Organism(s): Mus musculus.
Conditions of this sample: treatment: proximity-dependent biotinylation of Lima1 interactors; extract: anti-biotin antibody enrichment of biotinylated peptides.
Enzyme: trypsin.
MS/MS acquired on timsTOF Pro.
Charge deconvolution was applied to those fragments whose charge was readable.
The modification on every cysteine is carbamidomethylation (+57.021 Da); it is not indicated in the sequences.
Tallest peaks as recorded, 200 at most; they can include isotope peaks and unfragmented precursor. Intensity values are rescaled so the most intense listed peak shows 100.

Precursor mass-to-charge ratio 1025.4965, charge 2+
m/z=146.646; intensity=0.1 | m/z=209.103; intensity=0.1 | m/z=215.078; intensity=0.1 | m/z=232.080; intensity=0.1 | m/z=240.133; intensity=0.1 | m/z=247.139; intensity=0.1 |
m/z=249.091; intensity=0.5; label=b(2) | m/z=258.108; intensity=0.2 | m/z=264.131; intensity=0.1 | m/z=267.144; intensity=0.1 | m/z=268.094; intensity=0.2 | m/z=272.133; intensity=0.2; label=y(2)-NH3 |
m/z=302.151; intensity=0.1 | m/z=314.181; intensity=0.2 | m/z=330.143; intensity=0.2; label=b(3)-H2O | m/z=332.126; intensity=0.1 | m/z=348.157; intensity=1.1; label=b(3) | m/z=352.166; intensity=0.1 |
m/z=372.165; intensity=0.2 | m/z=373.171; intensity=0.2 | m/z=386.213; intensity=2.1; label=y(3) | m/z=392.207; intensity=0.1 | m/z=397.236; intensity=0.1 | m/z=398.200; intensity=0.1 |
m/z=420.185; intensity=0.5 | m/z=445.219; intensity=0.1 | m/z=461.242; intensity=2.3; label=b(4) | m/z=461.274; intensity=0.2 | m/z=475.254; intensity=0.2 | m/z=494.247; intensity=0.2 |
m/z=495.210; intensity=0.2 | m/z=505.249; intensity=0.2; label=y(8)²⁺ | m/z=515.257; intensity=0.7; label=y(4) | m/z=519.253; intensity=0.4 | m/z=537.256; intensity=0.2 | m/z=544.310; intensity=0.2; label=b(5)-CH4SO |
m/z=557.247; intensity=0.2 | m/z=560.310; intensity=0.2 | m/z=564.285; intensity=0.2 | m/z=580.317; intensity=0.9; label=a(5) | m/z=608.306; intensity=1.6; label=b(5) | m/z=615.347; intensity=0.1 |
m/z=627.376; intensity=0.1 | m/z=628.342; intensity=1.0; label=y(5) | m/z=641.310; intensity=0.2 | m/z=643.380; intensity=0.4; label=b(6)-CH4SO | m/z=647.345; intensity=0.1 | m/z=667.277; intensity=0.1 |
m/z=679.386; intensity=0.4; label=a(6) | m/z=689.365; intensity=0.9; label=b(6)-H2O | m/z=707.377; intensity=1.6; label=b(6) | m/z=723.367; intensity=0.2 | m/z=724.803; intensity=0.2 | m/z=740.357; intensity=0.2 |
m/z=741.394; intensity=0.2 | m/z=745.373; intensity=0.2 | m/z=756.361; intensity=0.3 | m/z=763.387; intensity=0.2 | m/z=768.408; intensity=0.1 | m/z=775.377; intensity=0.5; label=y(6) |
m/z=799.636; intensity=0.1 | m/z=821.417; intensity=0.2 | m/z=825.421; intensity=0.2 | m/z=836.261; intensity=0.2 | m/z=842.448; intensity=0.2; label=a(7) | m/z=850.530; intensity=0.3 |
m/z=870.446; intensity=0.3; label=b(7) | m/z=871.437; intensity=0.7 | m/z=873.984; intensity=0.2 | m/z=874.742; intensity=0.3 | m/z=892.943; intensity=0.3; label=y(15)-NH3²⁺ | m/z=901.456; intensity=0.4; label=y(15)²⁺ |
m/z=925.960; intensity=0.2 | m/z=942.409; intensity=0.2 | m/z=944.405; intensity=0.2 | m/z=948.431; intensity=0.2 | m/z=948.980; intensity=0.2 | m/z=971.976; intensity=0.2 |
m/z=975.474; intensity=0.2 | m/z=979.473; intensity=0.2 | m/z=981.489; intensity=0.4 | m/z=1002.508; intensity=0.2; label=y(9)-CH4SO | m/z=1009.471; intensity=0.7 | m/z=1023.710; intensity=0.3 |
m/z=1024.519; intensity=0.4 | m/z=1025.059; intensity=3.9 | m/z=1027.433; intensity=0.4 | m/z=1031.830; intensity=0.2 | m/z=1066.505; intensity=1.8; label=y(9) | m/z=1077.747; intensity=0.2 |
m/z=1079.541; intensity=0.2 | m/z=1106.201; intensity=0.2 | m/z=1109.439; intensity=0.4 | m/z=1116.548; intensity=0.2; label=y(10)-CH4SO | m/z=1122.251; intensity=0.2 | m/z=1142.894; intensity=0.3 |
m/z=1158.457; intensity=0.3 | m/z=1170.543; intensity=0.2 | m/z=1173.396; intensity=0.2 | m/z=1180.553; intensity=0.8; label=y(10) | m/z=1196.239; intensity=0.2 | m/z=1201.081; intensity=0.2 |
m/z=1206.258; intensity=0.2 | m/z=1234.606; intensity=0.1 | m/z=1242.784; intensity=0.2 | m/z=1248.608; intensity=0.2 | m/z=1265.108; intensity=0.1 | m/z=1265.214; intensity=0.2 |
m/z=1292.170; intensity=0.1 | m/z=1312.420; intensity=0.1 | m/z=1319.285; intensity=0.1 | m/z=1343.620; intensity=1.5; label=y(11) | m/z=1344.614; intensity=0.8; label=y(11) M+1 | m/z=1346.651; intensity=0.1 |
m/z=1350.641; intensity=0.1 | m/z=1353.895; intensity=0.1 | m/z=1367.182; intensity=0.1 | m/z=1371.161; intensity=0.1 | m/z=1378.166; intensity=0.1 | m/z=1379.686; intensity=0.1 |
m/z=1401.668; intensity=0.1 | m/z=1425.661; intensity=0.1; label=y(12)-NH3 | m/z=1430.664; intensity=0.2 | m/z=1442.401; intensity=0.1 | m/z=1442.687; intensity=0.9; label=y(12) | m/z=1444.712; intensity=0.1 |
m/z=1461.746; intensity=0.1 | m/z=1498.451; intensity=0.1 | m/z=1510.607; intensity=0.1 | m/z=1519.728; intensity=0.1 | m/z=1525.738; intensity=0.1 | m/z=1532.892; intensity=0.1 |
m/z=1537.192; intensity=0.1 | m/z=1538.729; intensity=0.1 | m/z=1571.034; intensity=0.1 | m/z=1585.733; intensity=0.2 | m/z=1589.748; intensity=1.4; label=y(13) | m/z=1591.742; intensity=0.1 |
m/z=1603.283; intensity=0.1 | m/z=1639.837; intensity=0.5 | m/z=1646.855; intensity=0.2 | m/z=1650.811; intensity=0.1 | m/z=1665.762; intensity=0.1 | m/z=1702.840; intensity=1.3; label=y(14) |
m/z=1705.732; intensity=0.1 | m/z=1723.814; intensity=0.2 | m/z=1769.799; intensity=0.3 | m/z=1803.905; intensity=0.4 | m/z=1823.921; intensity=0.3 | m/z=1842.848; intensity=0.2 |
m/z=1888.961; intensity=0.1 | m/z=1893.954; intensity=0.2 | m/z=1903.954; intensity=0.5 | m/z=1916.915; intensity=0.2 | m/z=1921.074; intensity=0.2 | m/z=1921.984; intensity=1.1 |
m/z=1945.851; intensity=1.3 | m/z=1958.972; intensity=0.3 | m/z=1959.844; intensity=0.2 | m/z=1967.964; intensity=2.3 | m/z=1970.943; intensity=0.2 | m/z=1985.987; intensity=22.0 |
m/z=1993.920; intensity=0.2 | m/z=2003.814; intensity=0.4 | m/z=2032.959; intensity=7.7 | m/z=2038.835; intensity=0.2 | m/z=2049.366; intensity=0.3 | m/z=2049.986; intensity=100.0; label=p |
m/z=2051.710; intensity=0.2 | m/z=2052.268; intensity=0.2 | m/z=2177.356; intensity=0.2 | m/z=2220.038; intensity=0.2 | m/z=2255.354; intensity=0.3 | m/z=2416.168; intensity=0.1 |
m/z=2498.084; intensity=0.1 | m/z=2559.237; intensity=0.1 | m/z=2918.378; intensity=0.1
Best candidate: M(+15.99)TVLFVYNGPHM(+15.99)LEPNR
ID confidence: strong
Formula: C91H140N24O26S2 | Mass error: -1.3 ppm | Intensity explained: 66% | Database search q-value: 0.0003 | Neutral mass: 2048.978 Da | Order not fixed by the main ion series: M1-T2, P10-H11, P15-R17